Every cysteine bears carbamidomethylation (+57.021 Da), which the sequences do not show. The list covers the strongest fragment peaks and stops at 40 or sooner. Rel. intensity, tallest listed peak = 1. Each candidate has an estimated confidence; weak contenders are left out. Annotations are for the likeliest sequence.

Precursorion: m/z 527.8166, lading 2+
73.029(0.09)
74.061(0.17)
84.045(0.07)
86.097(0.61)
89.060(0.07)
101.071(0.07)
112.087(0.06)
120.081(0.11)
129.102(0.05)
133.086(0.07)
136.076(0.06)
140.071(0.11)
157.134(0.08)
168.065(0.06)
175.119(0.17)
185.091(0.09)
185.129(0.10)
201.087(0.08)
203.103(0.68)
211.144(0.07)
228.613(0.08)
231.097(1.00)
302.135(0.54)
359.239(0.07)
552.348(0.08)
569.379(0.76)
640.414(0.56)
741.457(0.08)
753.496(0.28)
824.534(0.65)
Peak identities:
y1 +R	175.119
y3 +LA	359.239
y5 +PL	569.379
y6 +A	640.414
y7 +L	753.496
y8 +A	824.534
b2 +TE	231.097
b3 +A	302.135
y5-NH3	552.348
a1	74.061
a2	203.103
AL-CO internal	157.134
AL internal	185.129
EA internal	201.087
PL internal	211.144
Imm-E-H2O	84.045
Imm-L/I	86.097
Imm-R-NH3	112.087
First choice: TEALAPLLAR
Match probability: 0.99
Other possibilities: n/a
Modifications: none
Formula: C47H83N13O14
Calculated monoisotopic mass: 1053.6182 Da
Source protein: ATP-dependent protease subunit (CCNA_02072, A0A0H3C846)
Residues: 2-11
Measured neutral mass: 1053.619 Da
Order taken from the database: T1-E2, P6-L7, L8-A9

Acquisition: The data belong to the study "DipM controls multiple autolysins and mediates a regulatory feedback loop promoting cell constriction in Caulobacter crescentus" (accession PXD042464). This sample is of Caulobacter vibrioides origin. Sample details: strain: NA1000 derivative; material: cells; extract: anti-FLAG co-immunoprecipitation after formaldehyde crosslinking. Cleaved with trypsin. Measured on Q Exactive Plus (HCD).